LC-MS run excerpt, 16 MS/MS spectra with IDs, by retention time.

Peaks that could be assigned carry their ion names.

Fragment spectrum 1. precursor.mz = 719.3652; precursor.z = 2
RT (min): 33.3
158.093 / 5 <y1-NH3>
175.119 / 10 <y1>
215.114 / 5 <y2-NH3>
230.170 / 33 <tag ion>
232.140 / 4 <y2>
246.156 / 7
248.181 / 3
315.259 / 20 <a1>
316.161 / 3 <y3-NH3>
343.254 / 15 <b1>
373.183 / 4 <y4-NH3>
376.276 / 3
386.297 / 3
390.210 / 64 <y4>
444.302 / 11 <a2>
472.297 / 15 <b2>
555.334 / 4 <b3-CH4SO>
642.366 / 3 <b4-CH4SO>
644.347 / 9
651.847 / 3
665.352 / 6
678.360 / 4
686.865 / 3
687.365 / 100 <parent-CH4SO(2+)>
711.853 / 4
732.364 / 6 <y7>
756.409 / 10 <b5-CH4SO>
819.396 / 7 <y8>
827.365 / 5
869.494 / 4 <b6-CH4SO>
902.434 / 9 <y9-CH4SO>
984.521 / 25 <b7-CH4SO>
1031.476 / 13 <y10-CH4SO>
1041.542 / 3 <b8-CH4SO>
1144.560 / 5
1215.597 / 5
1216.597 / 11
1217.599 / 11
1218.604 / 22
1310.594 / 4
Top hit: [TMT6plex]-IEM[Oxidation]SNLDGTGR 99%
Modified residues: a TMT 6/10/11-plex tag on the N-terminus and oxidation on M3
Precursor error: +1.8 ppm
Bond coverage: 7 of 10
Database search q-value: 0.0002

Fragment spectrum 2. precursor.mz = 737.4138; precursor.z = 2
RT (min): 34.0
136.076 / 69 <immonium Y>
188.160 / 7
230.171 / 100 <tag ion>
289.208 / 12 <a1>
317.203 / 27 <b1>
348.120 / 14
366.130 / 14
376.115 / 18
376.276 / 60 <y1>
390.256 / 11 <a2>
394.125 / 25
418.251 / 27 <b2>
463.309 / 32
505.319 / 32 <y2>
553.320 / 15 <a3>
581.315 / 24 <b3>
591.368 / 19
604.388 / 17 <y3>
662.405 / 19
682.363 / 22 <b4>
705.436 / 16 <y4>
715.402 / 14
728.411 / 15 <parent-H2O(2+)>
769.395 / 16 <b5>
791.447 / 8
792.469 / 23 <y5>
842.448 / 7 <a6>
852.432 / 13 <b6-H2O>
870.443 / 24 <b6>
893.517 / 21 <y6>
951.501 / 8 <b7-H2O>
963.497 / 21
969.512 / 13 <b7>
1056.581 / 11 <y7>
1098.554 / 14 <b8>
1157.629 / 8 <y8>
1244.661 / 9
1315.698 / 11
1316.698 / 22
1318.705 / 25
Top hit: [TMT6plex]-STYTSTVEK[TMT6plex] 99%
Modified residues: a TMT 6/10/11-plex tag on the N-terminus and a TMT 6/10/11-plex tag on K9
Precursor error: +0.2 ppm
Bond coverage: 8 of 8
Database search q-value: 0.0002

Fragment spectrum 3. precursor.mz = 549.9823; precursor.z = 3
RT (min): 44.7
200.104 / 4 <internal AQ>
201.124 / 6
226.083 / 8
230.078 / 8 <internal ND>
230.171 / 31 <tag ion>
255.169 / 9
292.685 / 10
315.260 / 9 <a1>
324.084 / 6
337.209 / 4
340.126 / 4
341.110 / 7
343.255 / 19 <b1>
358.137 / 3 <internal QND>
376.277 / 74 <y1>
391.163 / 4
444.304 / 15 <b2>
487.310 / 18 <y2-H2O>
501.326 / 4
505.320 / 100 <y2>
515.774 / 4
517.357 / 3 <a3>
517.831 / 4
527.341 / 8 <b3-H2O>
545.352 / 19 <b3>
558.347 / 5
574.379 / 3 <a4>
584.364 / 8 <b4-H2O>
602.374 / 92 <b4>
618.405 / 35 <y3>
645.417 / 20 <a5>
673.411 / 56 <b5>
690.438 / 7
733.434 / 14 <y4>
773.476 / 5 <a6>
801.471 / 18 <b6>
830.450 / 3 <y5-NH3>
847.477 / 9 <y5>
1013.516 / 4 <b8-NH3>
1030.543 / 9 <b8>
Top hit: [TMT6plex]-ITTGAQNDLEK[TMT6plex] 99%
Modified residues: a TMT 6/10/11-plex tag on the N-terminus and a TMT 6/10/11-plex tag on K11
Precursor error: +0.3 ppm
Bond coverage: 10 of 10
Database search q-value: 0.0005

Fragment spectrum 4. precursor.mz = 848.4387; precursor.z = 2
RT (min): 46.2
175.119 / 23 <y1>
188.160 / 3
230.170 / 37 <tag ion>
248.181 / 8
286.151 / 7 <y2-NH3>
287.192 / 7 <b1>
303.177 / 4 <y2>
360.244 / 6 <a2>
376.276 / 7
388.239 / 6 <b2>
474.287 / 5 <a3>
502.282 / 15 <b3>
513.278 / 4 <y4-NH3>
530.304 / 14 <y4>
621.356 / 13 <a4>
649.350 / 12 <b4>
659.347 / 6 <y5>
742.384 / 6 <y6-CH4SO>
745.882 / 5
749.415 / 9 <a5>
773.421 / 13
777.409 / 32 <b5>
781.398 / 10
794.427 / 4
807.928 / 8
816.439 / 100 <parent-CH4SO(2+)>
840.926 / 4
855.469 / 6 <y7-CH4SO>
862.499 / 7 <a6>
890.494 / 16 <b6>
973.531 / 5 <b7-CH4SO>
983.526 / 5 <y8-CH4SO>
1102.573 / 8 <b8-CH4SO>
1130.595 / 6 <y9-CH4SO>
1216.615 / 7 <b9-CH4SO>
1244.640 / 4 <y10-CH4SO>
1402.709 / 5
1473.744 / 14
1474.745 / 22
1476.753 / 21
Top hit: [TMT6plex]-GTNFQLM[Oxidation]ENIQR 99%
Modified residues: a TMT 6/10/11-plex tag on the N-terminus and oxidation on M7
Precursor error: +0.9 ppm
Bond coverage: 10 of 11
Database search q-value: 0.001

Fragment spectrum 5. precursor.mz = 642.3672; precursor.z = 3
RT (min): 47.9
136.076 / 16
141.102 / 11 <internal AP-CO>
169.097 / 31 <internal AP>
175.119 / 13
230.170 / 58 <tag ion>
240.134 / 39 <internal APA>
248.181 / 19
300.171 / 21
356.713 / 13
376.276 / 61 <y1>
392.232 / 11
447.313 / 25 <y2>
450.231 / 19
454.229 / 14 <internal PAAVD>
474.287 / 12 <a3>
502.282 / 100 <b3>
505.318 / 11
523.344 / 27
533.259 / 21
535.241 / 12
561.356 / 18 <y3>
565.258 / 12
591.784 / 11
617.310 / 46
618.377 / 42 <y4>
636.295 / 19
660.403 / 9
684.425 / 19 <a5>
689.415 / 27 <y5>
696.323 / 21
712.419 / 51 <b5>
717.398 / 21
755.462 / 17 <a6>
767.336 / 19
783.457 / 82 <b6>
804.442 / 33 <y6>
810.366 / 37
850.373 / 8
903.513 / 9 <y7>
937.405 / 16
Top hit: [TMT6plex]-SGQPLAPAAVDAGNAK[TMT6plex] 99%
Modified residues: a TMT 6/10/11-plex tag on the N-terminus and a TMT 6/10/11-plex tag on K16
Precursor error: +0.7 ppm
Bond coverage: 10 of 15
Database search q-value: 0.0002

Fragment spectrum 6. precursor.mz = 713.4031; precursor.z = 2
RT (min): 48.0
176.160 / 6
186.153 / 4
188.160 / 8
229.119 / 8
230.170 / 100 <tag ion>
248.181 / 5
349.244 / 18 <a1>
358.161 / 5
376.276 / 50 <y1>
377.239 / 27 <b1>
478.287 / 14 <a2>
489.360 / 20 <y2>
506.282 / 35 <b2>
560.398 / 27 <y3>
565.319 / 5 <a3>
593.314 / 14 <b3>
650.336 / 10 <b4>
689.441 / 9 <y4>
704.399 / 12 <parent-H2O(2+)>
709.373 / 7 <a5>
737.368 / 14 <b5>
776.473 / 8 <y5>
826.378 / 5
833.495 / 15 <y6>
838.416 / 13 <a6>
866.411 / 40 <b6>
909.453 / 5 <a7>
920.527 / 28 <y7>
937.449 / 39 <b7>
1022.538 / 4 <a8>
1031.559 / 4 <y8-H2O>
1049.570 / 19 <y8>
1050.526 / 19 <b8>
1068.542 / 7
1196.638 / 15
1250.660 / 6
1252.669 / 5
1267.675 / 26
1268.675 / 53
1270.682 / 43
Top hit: [TMT6plex]-FESGSEALK[TMT6plex] 99%
Modified residues: a TMT 6/10/11-plex tag on the N-terminus and a TMT 6/10/11-plex tag on K9
Precursor error: -0.0 ppm
Bond coverage: 8 of 8
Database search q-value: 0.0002

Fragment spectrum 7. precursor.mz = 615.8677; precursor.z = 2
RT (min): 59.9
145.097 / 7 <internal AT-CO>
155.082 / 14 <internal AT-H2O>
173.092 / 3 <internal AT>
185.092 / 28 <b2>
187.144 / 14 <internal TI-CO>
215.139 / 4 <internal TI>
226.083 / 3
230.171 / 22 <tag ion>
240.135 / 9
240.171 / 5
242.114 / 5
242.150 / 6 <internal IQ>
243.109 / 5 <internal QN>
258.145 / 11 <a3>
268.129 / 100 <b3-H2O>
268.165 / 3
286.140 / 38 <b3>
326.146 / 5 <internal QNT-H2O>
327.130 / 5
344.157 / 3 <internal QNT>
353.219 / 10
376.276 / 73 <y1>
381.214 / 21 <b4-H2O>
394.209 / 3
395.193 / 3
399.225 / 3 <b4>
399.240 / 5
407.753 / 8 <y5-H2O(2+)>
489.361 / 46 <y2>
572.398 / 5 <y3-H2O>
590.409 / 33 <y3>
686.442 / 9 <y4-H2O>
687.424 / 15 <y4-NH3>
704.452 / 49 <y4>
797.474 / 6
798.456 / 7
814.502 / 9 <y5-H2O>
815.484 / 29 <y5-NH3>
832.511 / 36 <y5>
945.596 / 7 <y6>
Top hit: [Acetyl]-AATIQNTLK[TMT6plex] 99%
Modified residues: acetylation on the N-terminus and a TMT 6/10/11-plex tag on K9
Precursor error: +2.1 ppm
Bond coverage: 7 of 8
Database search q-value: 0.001

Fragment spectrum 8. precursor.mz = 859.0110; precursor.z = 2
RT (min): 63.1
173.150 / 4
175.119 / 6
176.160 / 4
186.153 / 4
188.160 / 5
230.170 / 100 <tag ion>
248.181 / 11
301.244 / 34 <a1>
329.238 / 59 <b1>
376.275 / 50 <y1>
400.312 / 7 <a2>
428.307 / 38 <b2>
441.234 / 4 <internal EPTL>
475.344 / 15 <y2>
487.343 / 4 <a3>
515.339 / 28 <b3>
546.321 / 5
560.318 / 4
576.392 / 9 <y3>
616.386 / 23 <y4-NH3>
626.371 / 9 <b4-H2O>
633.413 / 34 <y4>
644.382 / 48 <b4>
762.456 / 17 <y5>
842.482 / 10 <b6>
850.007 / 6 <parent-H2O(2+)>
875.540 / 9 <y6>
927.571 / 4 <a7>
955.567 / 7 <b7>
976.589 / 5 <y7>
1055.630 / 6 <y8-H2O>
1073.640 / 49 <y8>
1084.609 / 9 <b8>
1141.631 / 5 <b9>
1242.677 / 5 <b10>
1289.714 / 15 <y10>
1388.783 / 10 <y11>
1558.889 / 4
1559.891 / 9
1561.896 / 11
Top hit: [TMT6plex]-VVSEPTLEGTVK[TMT6plex] 99%
Modified residues: a TMT 6/10/11-plex tag on the N-terminus and a TMT 6/10/11-plex tag on K12
Precursor error: -0.0 ppm
Bond coverage: 11 of 11
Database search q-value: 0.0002

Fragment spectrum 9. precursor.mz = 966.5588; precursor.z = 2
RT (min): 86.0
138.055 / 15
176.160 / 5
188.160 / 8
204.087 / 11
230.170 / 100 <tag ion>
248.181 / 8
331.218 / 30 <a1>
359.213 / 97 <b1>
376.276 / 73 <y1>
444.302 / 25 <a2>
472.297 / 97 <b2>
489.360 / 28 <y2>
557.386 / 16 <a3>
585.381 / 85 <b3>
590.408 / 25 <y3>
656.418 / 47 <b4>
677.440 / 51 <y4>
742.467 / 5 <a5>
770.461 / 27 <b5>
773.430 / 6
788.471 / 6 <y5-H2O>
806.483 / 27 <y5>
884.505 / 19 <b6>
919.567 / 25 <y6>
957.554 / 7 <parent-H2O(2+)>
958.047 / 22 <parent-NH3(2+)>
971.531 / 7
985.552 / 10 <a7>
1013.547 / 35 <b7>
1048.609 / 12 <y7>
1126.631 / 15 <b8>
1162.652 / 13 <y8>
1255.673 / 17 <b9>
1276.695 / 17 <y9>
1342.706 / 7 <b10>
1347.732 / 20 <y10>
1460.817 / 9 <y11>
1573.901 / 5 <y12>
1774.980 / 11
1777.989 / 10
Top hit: [TMT6plex]-ELLANNELESTLK[TMT6plex] 99%
Modified residues: a TMT 6/10/11-plex tag on the N-terminus and a TMT 6/10/11-plex tag on K13
Precursor error: +2.6 ppm
Bond coverage: 12 of 12
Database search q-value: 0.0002

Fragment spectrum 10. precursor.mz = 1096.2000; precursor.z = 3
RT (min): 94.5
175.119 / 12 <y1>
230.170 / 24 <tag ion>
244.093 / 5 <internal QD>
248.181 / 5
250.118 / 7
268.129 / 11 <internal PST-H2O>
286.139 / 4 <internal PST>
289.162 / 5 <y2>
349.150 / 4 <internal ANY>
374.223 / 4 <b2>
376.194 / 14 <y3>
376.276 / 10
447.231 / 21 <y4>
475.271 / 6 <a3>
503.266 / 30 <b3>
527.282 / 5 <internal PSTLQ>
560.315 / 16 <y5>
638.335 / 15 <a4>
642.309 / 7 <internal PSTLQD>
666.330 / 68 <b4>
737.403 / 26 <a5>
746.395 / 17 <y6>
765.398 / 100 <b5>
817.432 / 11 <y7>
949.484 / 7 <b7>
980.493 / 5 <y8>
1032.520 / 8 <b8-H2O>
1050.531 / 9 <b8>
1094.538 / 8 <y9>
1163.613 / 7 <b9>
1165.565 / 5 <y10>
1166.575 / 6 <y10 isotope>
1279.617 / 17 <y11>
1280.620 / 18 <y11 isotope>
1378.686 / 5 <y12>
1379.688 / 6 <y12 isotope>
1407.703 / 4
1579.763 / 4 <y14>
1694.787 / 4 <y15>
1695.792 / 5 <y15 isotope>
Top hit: [TMT6plex]-GSEYVPSTLQDSVDSNVNANYAWLASNR 99%
Modified residues: a TMT 6/10/11-plex tag on the N-terminus
Precursor error: +1.2 ppm
Bond coverage: 21 of 27
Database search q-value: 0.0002

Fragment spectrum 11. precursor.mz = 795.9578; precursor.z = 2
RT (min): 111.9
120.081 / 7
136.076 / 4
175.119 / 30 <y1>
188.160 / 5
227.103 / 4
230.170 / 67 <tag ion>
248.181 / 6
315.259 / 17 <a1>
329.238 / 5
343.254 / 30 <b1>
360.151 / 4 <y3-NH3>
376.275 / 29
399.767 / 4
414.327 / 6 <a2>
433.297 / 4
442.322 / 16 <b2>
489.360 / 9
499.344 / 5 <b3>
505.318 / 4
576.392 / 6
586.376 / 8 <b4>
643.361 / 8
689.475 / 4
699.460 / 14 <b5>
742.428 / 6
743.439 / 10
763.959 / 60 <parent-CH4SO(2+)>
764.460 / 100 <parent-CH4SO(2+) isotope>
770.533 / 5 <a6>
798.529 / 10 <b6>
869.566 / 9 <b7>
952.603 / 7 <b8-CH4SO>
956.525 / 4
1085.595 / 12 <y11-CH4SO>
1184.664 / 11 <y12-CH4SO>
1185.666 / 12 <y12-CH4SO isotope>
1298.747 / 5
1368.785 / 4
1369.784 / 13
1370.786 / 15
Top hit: [TMT6plex]-LVGSLVAM[Oxidation]VVSDR 99%
Modified residues: a TMT 6/10/11-plex tag on the N-terminus and oxidation on M8
Precursor error: -0.2 ppm
Bond coverage: 8 of 12
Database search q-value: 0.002

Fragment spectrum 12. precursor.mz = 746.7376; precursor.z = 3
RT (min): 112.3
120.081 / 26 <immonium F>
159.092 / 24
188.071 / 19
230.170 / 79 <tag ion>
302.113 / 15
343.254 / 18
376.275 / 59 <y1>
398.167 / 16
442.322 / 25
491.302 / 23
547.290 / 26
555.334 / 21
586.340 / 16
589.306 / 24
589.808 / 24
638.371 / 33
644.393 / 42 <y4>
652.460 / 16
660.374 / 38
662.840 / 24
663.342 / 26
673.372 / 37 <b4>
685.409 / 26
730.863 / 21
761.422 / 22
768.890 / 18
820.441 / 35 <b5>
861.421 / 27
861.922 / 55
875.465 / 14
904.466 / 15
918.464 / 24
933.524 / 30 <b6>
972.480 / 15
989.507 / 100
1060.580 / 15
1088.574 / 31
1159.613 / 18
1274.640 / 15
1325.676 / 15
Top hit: [TMT6plex]-QLSDFLPGVM[Oxidation]FNPNGK[TMT6plex] 90%
Modified residues: a TMT 6/10/11-plex tag on the N-terminus, oxidation on M10 and a TMT 6/10/11-plex tag on K16
Precursor error: -0.5 ppm
Bond coverage: 5 of 15
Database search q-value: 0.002

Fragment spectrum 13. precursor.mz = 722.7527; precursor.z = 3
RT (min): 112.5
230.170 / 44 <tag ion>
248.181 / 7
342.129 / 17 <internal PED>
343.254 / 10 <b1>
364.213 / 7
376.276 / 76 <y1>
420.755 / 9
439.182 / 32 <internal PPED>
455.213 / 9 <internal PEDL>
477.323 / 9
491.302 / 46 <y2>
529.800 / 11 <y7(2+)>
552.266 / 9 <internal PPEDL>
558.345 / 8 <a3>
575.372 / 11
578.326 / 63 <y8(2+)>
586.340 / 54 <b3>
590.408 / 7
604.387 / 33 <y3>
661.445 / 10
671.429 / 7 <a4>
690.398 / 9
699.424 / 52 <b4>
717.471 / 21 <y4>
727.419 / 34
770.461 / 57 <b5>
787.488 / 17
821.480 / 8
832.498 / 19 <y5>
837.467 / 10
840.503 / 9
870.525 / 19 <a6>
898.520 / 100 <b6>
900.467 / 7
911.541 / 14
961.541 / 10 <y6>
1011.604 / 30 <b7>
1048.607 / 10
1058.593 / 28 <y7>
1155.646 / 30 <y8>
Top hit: [TMT6plex]-INELAQLPPEDLIDK[TMT6plex] 99%
Modified residues: a TMT 6/10/11-plex tag on the N-terminus and a TMT 6/10/11-plex tag on K15
Precursor error: +0.6 ppm
Bond coverage: 13 of 14
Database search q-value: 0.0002

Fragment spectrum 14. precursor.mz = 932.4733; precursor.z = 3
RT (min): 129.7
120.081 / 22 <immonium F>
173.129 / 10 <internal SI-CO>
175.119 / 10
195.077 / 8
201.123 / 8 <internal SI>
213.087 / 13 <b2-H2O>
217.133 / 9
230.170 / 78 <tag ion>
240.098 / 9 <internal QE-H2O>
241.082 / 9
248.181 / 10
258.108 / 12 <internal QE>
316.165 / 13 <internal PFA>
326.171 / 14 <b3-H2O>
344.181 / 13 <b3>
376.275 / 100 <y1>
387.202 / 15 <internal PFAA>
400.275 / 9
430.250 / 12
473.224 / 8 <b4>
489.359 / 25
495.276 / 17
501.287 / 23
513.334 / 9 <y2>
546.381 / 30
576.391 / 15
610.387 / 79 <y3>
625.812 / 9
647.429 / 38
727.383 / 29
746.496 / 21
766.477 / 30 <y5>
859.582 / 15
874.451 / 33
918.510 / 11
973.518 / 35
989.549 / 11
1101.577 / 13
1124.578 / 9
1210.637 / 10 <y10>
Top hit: [Acetyl]-TSIEENPFAALLQEGANSDGVPHK[TMT6plex] 90%
Modified residues: acetylation on the N-terminus and a TMT 6/10/11-plex tag on K24
Precursor error: +0.2 ppm
Bond coverage: 7 of 23
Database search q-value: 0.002

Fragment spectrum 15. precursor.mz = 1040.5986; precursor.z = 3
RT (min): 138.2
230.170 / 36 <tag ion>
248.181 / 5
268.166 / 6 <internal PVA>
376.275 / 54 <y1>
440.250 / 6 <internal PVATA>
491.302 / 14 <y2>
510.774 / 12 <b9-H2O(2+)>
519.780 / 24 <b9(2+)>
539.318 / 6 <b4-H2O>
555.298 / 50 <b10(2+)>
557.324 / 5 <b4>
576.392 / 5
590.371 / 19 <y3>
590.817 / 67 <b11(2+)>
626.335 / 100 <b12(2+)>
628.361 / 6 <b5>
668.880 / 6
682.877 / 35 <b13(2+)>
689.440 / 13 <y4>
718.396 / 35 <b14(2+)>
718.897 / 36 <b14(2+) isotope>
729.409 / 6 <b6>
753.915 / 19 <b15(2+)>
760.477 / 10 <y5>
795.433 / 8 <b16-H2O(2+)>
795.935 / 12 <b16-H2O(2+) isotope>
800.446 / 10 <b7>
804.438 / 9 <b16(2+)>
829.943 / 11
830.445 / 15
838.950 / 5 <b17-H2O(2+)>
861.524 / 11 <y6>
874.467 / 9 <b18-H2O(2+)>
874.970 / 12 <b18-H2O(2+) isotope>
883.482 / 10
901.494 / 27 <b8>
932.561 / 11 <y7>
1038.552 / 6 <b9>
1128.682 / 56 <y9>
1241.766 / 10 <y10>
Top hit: [TMT6plex]-ANAAATATHAAALAATSALLPVATAVVDK[TMT6plex] 99%
Modified residues: a TMT 6/10/11-plex tag on the N-terminus and a TMT 6/10/11-plex tag on K29
Precursor error: -0.5 ppm
Bond coverage: 22 of 28
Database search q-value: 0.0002

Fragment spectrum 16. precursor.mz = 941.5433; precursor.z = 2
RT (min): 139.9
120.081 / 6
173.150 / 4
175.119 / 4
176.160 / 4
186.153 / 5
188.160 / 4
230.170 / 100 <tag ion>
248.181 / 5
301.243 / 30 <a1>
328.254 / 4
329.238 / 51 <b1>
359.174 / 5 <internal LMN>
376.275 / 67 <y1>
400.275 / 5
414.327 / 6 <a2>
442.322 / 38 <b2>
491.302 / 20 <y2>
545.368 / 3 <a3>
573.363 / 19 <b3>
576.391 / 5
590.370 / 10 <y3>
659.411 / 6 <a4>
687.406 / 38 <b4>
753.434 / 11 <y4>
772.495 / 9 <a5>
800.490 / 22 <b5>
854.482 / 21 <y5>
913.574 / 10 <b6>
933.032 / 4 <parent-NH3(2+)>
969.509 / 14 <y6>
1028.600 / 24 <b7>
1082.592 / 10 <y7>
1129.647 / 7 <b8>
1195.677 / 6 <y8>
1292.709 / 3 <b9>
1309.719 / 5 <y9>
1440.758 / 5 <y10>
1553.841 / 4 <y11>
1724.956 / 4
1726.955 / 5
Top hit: [TMT6plex]-VLMNLLDTYVDK[TMT6plex] 99%
Modified residues: a TMT 6/10/11-plex tag on the N-terminus and a TMT 6/10/11-plex tag on K12
Precursor error: +1.8 ppm
Bond coverage: 11 of 11
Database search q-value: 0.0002

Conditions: Taxonomy: Drosophila melanogaster. Enzyme used for proteolysis: trypsin. How were the spectra acquired? On Orbitrap Fusion, using HCD.